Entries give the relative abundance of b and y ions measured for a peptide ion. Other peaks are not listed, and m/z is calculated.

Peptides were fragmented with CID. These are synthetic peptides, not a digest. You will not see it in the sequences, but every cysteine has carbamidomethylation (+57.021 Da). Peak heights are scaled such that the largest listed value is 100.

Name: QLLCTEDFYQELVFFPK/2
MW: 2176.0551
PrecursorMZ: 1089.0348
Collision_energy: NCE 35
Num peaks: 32
355.234 16 b3
391.234 68 y3
504.282 3 y8++
515.265 6 b4
538.302 82 y4
585.813 1 y9++
616.312 5 b5
637.371 51 y5
659.348 1 y10++
745.355 11 b6
750.455 28 y6
781.382 2 y12++
860.382 12 b7
879.497 35 y7
911.921 21 y14++
1007.450 80 b8
1007.556 80 y8
1025.005 2 y16++
1170.514 100 b9
1170.619 100 y9
1298.572 7 b10
1317.688 53 y10
1427.615 8 b11
1432.715 81 y11
1540.699 14 b12
1561.757 36 y12
1639.767 21 b13
1662.805 52 y13
1786.836 19 b14
1822.836 31 y14
1933.904 12 b15
1935.920 23 y15

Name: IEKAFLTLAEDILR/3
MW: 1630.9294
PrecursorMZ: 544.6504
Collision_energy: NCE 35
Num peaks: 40
175.119 5 y1
186.118 1 b3++
201.147 2 y3++
243.134 7 b2
288.203 12 y2
295.171 1 b5++
323.182 3 y5++
351.713 3 b6++
358.701 15 y6++
371.229 4 b3
401.287 13 y3
402.237 15 b7++
415.243 27 y7++
442.266 2 b4
458.779 48 b8++
465.766 14 y8++
494.297 48 b9++
516.314 45 y4
522.308 4 y9++
558.819 15 b10++
589.334 6 b5
595.843 1 y10++
616.332 20 b11++
631.361 1 y11++
645.357 100 y5
672.874 10 b12++
695.409 18 y12++
702.419 15 b6
716.394 96 y6
729.416 9 b13++
759.930 8 y13++
803.466 26 b7
829.478 14 y7
916.550 12 b8
930.525 3 y8
987.587 4 b9
1043.609 1 y9
1116.630 1 b10
1231.657 1 b11
1344.741 1 b12

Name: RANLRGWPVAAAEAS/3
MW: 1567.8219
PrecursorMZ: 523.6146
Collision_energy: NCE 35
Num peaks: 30
177.087 2 y2
228.140 1 b4++
228.146 1 b2
306.130 1 y3
306.190 1 b5++
334.701 1 b6++
342.188 1 b3
377.167 1 y4
427.741 2 b7++
448.204 2 y5
455.272 1 b4
476.267 1 b8++
525.801 1 b9++
557.786 1 y11++
561.320 6 b10++
596.839 18 b11++
611.374 1 b5
614.328 1 y12++
618.309 1 y7
632.357 14 b12++
668.395 1 b6
671.349 1 y13++
696.878 100 b13++
706.868 1 y14++
715.362 1 y8
732.397 53 b14++
854.474 1 b7
901.441 1 y9
951.527 1 b8
958.463 1 y10

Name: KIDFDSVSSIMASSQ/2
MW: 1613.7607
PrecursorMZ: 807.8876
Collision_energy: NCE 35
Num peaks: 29
234.108 8 y2
242.186 2 b2
321.140 17 y3
357.213 13 b3
392.178 18 y4
403.208 8 b7++
490.240 14 b9++
504.282 14 b4
523.218 48 y5
612.302 23 b11++
619.309 40 b5
636.302 25 y6
647.821 20 b12++
691.337 60 b13++
706.341 61 b6
723.334 34 y7
892.441 35 b8
909.435 18 y9
979.473 19 b9
996.467 25 y10
1092.557 100 b10
1111.494 22 y11
1223.598 54 b11
1258.562 8 y12
1294.635 64 b12
1373.589 6 y13
1381.667 44 b13
1468.699 80 b14
1486.673 18 y14

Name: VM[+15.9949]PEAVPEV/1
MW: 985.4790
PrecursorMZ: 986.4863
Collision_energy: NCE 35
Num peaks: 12
344.164 1 b3
344.182 1 y3
443.250 2 y4
473.206 2 b4
514.287 1 y5
544.244 10 b5
643.312 100 b6
643.330 100 y6
740.365 12 b7
740.383 12 y7
869.407 6 b8
887.418 1 y8

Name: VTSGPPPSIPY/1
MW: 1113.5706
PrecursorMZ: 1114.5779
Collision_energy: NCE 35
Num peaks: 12
442.230 1 b5
539.282 1 b6
576.303 1 y5
636.335 6 b7
673.356 4 y6
723.367 5 b8
770.408 24 y7
827.430 9 y8
836.451 100 b9
914.462 5 y9
933.504 8 b10
1015.509 1 y10

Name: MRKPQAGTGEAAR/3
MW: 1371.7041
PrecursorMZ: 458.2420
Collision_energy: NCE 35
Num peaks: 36
159.100 2 y3++
175.119 15 y1
208.626 1 b3++
246.156 4 y2
252.132 1 y5++
257.152 2 b4++
288.149 40 b2
302.656 2 y6++
317.193 46 y3
321.181 4 b5++
331.167 1 y7++
356.700 26 b6++
366.685 1 y8++
385.211 16 b7++
416.244 21 b3
435.734 18 b8++
446.236 79 y4
464.245 3 b9++
479.241 12 y10++
503.257 90 y5
513.297 3 b4
528.766 20 b10++
543.289 9 y11++
564.285 15 b11++
599.803 14 b12++
604.305 46 y6
641.355 13 b5
661.326 100 y7
712.392 9 b6
732.363 53 y8
769.414 7 b7
860.422 2 y9
870.461 1 b8
927.483 1 b9
957.475 1 y10
1056.526 1 b10

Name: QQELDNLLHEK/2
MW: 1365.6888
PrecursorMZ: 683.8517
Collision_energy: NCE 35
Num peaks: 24
257.124 12 b2
276.155 34 y2
320.195 5 y5++
377.216 5 y6++
386.167 14 b3
413.214 82 y3
491.272 10 y8++
499.251 12 b4
526.298 48 y4
546.278 12 b9++
555.793 67 y9++
610.799 74 b10++
614.278 24 b5
639.382 70 y5
728.321 3 b6
753.425 100 y6
841.405 11 b7
868.452 70 y7
954.489 11 b8
981.536 48 y8
1091.548 24 b9
1110.579 71 y9
1220.591 27 b10
1238.638 11 y10

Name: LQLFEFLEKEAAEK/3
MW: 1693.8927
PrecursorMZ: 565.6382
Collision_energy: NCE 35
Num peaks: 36
174.100 1 y3++
209.618 1 y4++
242.150 39 b2
274.140 1 y5++
276.155 1 y2
338.187 1 y6++
347.193 1 y3
355.234 8 b3
402.709 1 y7++
418.230 2 y4
459.251 1 y8++
502.302 1 b4
532.785 6 y9++
547.272 3 y5
574.821 1 b9++
631.345 1 b5
639.342 1 b10++
670.840 39 y11++
674.861 1 b11++
675.367 2 y6
710.380 1 b12++
727.382 100 y12++
774.901 1 b13++
778.413 1 b6
791.412 19 y13++
804.410 2 y7
891.497 1 b7
917.494 1 y8
1020.540 1 b8
1064.562 1 y9
1148.635 1 b9
1193.605 1 y10
1277.678 1 b10
1340.673 1 y11
1348.715 1 b11
1419.752 1 b12

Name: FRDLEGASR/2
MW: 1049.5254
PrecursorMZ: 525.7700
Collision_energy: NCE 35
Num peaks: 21
175.119 23 y1
260.130 2 y5++
262.151 8 y2
304.177 21 b2
331.169 2 b5++
333.188 4 y3
374.185 4 y7++
390.210 95 y4
395.198 6 b7++
419.204 52 b3
438.714 7 b8++
452.236 17 y8++
519.252 33 y5
532.288 8 b4
632.336 69 y6
661.330 69 b5
718.352 10 b6
747.363 100 y7
789.389 39 b7
876.421 29 b8
903.464 4 y8

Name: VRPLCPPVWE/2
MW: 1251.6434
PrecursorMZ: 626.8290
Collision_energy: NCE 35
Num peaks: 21
256.177 10 b2
313.676 1 b5++
334.140 39 y2
353.230 1 b3
362.202 1 b6++
410.729 1 b7++
433.208 1 y3
460.263 9 b8++
466.314 8 b4
530.261 10 y4
553.302 100 b9++
577.295 3 y9++
627.314 1 y5
723.397 2 b6
787.344 8 y6
820.450 1 b7
900.428 1 y7
919.518 87 b8
997.481 29 y8
1105.598 7 b9
1153.582 1 y9

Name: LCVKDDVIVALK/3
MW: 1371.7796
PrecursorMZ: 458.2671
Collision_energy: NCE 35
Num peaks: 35
147.113 3 y1
166.121 1 y3++
215.655 4 y4++
251.146 1 b4++
260.197 7 y2
272.197 24 y5++
274.122 24 b2
308.660 3 b5++
321.731 2 y6++
331.234 28 y3
366.173 21 b6++
373.190 7 b3
379.245 1 y7++
415.707 36 b7++
430.302 100 y4
436.758 3 y8++
472.250 9 b8++
500.806 13 y9++
501.285 13 b4
521.784 10 b9++
543.386 78 y5
550.340 79 y10++
557.302 8 b10++
613.844 1 b11++
616.312 2 b5
630.355 69 y11++
642.455 10 y6
731.339 12 b6
757.482 2 y7
830.408 52 b7
872.509 5 y8
943.492 8 b8
1000.604 1 y9
1042.560 1 b9
1113.597 1 b10

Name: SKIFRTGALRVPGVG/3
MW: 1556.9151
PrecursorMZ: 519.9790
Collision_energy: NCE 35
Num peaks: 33
175.108 1 y2
216.134 5 b2
232.129 1 y3
316.698 1 b5++
329.182 4 y4
329.218 4 b3
349.221 1 y7++
367.221 1 b6++
384.740 1 y8++
395.732 1 b7++
413.251 1 y9++
428.250 1 y5
431.251 1 b8++
476.287 1 b4
487.793 1 b9++
541.825 1 y11++
565.843 1 b10++
584.352 1 y6
615.359 19 y12++
615.378 19 b11++
632.388 1 b5
671.901 100 y13++
692.415 12 b13++
697.436 1 y7
733.436 1 b6
735.949 1 y14++
741.949 10 b14++
768.473 1 y8
790.457 1 b7
825.494 1 y9
861.494 1 b8
926.542 1 y10
974.578 1 b9